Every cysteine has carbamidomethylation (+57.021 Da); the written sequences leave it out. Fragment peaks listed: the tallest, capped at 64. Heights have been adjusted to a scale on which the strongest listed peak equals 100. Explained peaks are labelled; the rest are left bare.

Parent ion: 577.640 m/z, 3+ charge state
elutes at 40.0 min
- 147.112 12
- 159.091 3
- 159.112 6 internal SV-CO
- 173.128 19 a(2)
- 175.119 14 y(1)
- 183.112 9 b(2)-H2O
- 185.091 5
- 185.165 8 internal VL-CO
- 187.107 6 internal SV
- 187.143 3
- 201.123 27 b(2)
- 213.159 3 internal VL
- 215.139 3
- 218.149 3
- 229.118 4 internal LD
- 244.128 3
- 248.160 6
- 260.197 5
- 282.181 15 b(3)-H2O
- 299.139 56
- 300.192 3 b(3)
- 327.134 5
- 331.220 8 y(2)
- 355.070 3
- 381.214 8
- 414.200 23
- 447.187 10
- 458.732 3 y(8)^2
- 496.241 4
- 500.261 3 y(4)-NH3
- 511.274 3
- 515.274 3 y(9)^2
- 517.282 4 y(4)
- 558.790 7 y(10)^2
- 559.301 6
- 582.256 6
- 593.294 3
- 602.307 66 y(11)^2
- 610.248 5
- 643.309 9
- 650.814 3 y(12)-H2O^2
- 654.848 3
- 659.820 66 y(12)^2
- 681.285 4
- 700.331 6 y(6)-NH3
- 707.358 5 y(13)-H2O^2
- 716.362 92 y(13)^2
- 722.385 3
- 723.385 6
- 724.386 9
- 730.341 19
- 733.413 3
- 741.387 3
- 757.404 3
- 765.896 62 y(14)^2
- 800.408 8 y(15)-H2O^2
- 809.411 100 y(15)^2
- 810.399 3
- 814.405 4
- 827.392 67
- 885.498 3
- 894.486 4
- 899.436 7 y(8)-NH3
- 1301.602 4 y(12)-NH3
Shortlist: {"ISVLDSSLAQAEGERR": 0.99}
Explained intensity: 64% | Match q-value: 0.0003 | Observed mass: 1729.898 Da

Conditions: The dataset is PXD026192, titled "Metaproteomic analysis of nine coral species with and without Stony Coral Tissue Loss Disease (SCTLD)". Conditions of this sample: organism: Dichocoenia stokesii; material: coral nubbin (tissue with skeleton). Proteins were digested with trypsin. MS used: Orbitrap Fusion Lumos.